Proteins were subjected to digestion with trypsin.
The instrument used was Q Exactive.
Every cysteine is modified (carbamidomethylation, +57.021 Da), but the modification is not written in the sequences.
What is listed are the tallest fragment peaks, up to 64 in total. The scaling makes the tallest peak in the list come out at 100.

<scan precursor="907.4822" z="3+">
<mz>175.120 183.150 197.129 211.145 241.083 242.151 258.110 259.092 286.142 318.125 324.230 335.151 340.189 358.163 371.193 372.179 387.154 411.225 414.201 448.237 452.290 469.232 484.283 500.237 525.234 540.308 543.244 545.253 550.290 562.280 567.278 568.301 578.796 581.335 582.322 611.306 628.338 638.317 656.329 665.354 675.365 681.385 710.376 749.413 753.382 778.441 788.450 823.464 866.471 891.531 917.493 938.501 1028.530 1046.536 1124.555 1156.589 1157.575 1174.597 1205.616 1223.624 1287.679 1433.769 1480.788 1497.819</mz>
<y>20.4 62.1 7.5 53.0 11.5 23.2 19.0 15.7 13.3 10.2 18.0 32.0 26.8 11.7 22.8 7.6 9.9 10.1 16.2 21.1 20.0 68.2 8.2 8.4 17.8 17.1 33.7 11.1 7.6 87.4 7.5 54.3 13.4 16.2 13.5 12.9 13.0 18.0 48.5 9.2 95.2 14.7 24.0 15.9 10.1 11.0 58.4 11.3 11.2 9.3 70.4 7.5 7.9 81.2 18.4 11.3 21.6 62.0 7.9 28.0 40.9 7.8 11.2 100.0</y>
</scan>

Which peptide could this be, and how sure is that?
GDLGAELPIEEVPILQEEIINLCR (0.99)

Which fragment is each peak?
1497.82: y12 | 675.37: y5 | 562.28: y4 | 1046.54: y8 | 917.49: y7 | 469.23: int(PIEE) | 183.15: int(LP-CO) | 1174.60: y9 | 788.45: y6 | 568.30: int(PIEEV) | 211.15: int(LP) | 656.33: b7 | 1287.68: y10 | 543.24: b6 | 335.15: y2 | 1223.62: b12 | 340.19: int(ELP) | 710.38: int(PILQEE) | 242.15: int(LQ) | 371.19: int(LQE) | 1157.58: y9-NH3 | 448.24: y3 | 175.12: y1 | 452.29: int(PILQ) | 258.11: int(QE) | 1124.56: b11 | 638.32: b7-H2O | 324.23: int(LPI) | 525.23: b6-H2O | 414.20: b5 | 581.34: int(PILQE) | 749.41: y12++ | 259.09: int(EE) | 578.80: y9-H2O++ | 286.14: b3 | 628.34: a7 | 358.16: int(EEV) | 241.08: int(EE-H2O) | 1156.59: y9-H2O | 1480.79: y12-NH3 | 866.47: b9 | 545.25: y4-NH3 | 318.13: y2-NH3 | 411.23: int(AELP) | 753.38: b8 | 387.15: int(QEE) | 665.35: int(PIEEVP) | 500.24: int(LQEE) | 484.28: int(ILQE) | 1028.53: y8-H2O | 1205.62: b12-H2O | 1433.77: b14 | 372.18: int(IEE) | 197.13: int(VP)

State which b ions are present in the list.
b3, b5, b6, b7, b8, b9, b11, b12 and b14.